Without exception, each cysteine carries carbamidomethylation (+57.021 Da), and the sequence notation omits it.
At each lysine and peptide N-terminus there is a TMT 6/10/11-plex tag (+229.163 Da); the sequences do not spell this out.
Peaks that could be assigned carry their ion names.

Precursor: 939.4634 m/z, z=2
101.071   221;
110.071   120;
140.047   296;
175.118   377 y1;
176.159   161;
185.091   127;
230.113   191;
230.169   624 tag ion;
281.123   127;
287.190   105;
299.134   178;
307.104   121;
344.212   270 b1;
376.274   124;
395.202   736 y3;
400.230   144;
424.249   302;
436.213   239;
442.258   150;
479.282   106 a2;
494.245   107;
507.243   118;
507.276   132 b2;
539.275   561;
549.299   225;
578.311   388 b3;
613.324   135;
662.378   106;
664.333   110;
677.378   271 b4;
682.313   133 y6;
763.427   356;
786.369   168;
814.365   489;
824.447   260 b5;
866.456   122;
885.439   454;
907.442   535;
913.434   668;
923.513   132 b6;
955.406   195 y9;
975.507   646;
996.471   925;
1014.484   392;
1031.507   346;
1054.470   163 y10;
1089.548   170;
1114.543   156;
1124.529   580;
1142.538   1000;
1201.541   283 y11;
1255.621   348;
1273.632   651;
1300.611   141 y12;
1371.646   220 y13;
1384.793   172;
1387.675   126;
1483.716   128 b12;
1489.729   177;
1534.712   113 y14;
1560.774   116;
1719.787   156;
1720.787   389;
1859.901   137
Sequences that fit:
* NYAVFVGSEATDYGR (confidence 0.99)
Modified residues: only the fixed ones; Molecular formula: C81[13C]4H125N20[15N]O27; Bond coverage: 9 of 14; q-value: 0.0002; Taxon: Nematostella vectensis; Precursor neutral mass: 1876.912 Da

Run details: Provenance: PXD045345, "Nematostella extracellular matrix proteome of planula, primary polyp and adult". Sample: Nematostella vectensis. The proteins had been digested by trypsin. Measured on Q Exactive.